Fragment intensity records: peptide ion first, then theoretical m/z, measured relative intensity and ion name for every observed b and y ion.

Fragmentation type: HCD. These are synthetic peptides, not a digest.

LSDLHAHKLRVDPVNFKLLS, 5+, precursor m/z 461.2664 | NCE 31
106.050[999] <y1>;
110.071[210] <immonium H>;
201.123[380] <b2>;
219.134[100] <y2>;
304.194[40] <y5^2+>;
316.150[130] <b3>;
332.218[20] <y3>;
361.216[20] <y6^2+>;
387.698[20] <b7^2+>;
410.750[70] <y7^2+>;
429.234[20] <b4>;
451.746[30] <b8^2+>;
459.276[50] <y8^2+>;
460.313[270] <y4>;
462.593[739] <b12^3+>;
494.944[310] <b13^3+>;
527.967[40] <b14^3+>;
565.981[50] <b15^3+>;
566.293[100] <b5>;
586.338[40] <b10^2+>;
607.381[160] <y5>;
615.004[40] <b16^3+>;
635.873[10] <b11^2+>;
657.702[130] <b17^3+>;
693.386[380] <b12^2+>;
695.397[110] <b18^3+>;
721.424[250] <y6>;
741.912[190] <b13^2+>;
774.389[20] <b7>;
791.447[150] <b14^2+>;
820.493[80] <y7>;
848.468[230] <b15^2+>;
902.484[10] <b8>;
917.545[60] <y8>;
922.002[110] <b16^2+>

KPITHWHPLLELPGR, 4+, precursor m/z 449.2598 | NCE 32
165.100[220] <y3^2+>;
175.119[170] <y1>;
221.642[10] <y4^2+>;
226.155[20] <b2>;
232.140[120] <y2>;
329.193[999] <y3>;
339.239[10] <b3>;
370.878[20] <b9^3+>;
447.774[20] <y8^2+>;
450.746[80] <b7^2+>;
499.272[40] <b8^2+>;
555.814[110] <b9^2+>;
571.320[140] <y5>;
612.356[60] <b10^2+>;
676.877[70] <b11^2+>;
677.873[10] <y11^2+>;
684.404[100] <y6>;
728.396[20] <y12^2+>;
797.488[10] <y7>;
894.541[20] <y8>;
900.484[30] <b7>

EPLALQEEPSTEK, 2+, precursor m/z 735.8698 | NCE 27
147.113[73] <y1>;
227.103[61] <b2>;
276.155[61] <y2>;
340.187[61] <b3>;
377.203[61] <y3>;
411.224[134] <b4>;
464.235[37] <y4>;
474.219[37] <y8^2+>;
524.308[110] <b5>;
530.761[97] <y9^2+>;
561.288[767] <y5>;
566.280[49] <y10^2+>;
622.822[49] <y11^2+>;
652.366[49] <b6>;
671.348[158] <y12^2+>;
690.330[268] <y6>;
781.409[37] <b7>;
819.373[682] <y7>;
910.452[61] <b8>;
947.432[999] <y8>;
1060.516[792] <y9>;
1131.553[378] <y10>;
1244.637[134] <y11>

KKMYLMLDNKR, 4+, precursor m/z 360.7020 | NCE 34
129.102[589] <b2^2+>;
152.111[20] <y2^2+>;
175.119[869] <y1>;
209.132[609] <y3^2+>;
257.197[70] <b2>;
266.646[100] <y4^2+>;
303.214[480] <y2>;
323.188[420] <y5^2+>;
332.696[20] <b5^2+>;
388.238[70] <b3>;
388.708[360] <y6^2+>;
417.257[539] <y3>;
445.250[50] <y7^2+>;
532.284[999] <y4>;
551.301[50] <b4>;
645.368[669] <y5>;
656.349[20] <y10^2+>;
664.385[60] <b5>;
776.408[180] <y6>;
795.426[30] <b6>;
889.492[20] <y7>

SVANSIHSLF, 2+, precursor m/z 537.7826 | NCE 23
166.086[340] <y1>;
187.108[599] <b2>;
258.145[130] <b3>;
279.170[20] <y2>;
366.202[10] <y3>;
372.188[40] <b4>;
398.701[40] <b8^2+>;
444.732[140] <y8^2+>;
455.243[90] <b9^2+>;
459.220[20] <b5>;
494.267[30] <y9^2+>;
503.261[90] <y4>;
616.345[60] <y5>;
703.377[110] <y6>;
709.363[30] <b7>;
796.395[50] <b8>;
817.420[220] <y7>;
888.457[999] <y8>;
909.479[270] <b9>

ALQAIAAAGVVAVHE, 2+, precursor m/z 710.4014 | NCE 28
148.060[50] <y1>;
185.128[120] <b2>;
285.119[330] <y2>;
313.187[519] <b3>;
384.224[779] <b4>;
455.225[110] <y4>;
497.308[230] <b5>;
554.293[140] <y5>;
568.345[200] <b6>;
618.341[50] <y13^2+>;
639.382[210] <b7>;
653.362[70] <y6>;
710.383[999] <y7>;
767.441[40] <b9>;
781.420[330] <y8>;
852.457[450] <y9>;
866.509[30] <b10>;
923.495[879] <y10>;
965.578[10] <b11>;
1036.579[280] <y11>;
1107.616[250] <y12>;
1235.674[30] <y13>

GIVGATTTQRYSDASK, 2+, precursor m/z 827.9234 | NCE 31
147.113[320] <y1>;
171.113[180] <b2>;
234.145[589] <y2>;
270.181[110] <b3>;
305.182[719] <y3>;
327.203[100] <b4>;
398.240[110] <b5>;
420.209[100] <y4>;
499.287[70] <b6>;
507.241[120] <y5>;
629.307[220] <y11^2+>;
664.826[220] <y12^2+>;
670.304[140] <y6>;
675.836[120] <b13^2+>;
693.336[999] <y13^2+>;
742.871[689] <y14^2+>;
754.871[70] <b15^2+>;
826.405[140] <y7>;
954.464[170] <y8>;
985.543[130] <b10>;
1055.512[280] <y9>;
1148.606[60] <b11>;
1156.559[500] <y10>;
1235.638[70] <b12>;
1257.607[769] <y11>;
1328.644[160] <y12>;
1350.665[649] <b13>;
1385.666[500] <y13>;
1421.702[310] <b14>

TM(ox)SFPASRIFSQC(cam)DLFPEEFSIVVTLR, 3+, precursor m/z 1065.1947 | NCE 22
249.090[50] <b2>;
288.203[10] <y2>;
336.122[20] <b3>;
389.251[50] <y3>;
483.191[50] <b4>;
488.319[70] <y4>;
587.388[60] <y5>;
645.359[400] <y11^2+>;
700.472[10] <y6>;
718.893[130] <y12^2+>;
765.347[50] <b13^2+>;
787.504[40] <y7>;
822.861[170] <b14^2+>;
879.403[330] <b15^2+>;
934.572[100] <y8>;
952.937[500] <b16^2+>;
1001.464[30] <b17^2+>;
1007.498[50] <b9>;
1063.615[50] <y9>;
1130.506[50] <b19^2+>;
1154.566[70] <b10>;
1192.657[50] <y10>;
1241.598[20] <b11>;
1289.710[999] <y11>;
1356.197[170] <y23^2+>;
1436.778[150] <y12>;
1473.247[60] <y25^2+>;
1757.799[50] <b15>;
1904.867[100] <b16>

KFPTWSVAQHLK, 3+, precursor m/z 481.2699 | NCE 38
147.113[203] <y1>;
260.197[265] <y2>;
276.171[219] <b2>;
298.679[78] <y5^2+>;
330.679[16] <b5^2+>;
348.214[62] <y6^2+>;
373.223[16] <b3>;
397.256[780] <y3>;
474.271[172] <b4>;
525.314[203] <y4>;
535.293[31] <y9^2+>;
583.819[31] <y10^2+>;
596.352[999] <y5>;
660.350[62] <b5>;
695.420[312] <y6>;
747.382[94] <b6>;
782.452[468] <y7>;
846.451[16] <b7>;
968.531[140] <y8>;
1069.579[94] <y9>

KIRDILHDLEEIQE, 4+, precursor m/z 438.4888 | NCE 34
148.060[579] <y1>;
242.186[20] <b2>;
276.119[20] <y2>;
331.194[30] <b8^3+>;
411.903[60] <b10^3+>;
438.774[300] <b7^2+>;
454.917[70] <b11^3+>;
496.288[629] <b8^2+>;
513.314[40] <b4>;
552.830[410] <b9^2+>;
617.351[809] <b10^2+>;
626.398[30] <b5>;
681.872[999] <b11^2+>;
738.414[40] <b12^2+>;
739.482[100] <b6>;
876.541[70] <b7>;
991.568[40] <b8>

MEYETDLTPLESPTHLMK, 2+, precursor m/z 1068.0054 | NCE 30
147.113[40] <y1>;
261.090[400] <b2>;
278.153[30] <y2>;
424.154[210] <b3>;
528.296[90] <y4>;
553.196[90] <b4>;
576.808[30] <y10^2+>;
654.244[30] <b5>;
726.397[230] <y6>;
769.271[140] <b6>;
813.429[200] <y7>;
882.355[30] <b7>;
937.964[30] <y16^2+>;
942.471[90] <y8>;
983.403[70] <b8>;
1055.555[20] <y9>;
1152.608[999] <y10>;
1253.656[360] <y11>;
1366.740[90] <y12>;
1481.767[100] <y13>;
1582.815[30] <y14>